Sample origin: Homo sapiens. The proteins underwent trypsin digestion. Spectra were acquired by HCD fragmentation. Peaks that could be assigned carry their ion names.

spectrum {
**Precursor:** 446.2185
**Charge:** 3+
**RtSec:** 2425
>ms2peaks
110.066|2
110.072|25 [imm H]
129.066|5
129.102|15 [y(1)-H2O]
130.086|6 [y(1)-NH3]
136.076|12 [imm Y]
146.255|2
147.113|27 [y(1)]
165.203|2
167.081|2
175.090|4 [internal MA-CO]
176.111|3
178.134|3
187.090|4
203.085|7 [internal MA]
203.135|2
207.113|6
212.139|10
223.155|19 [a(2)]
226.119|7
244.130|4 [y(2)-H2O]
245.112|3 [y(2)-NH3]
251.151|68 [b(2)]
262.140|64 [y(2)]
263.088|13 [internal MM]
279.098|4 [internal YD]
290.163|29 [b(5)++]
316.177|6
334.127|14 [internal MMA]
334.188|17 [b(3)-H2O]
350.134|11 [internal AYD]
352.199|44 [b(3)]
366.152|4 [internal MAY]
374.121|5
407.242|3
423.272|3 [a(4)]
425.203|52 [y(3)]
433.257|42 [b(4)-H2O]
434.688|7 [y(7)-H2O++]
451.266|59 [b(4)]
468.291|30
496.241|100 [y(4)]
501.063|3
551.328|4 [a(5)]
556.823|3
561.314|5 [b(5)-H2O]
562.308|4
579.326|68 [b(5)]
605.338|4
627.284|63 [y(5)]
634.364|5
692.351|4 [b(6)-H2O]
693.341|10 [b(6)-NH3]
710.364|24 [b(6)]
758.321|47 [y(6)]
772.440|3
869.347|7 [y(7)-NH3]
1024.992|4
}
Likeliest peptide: HLTVQMMAYDK
Est. probability: 99%
Molecular formula: C58H93N15O17S2 | Matched intensity: 88% | Bond coverage: 9 of 10 | Species: Homo sapiens | Observed mass: 1335.634 Da | Residues the ladder does not order: H1-L2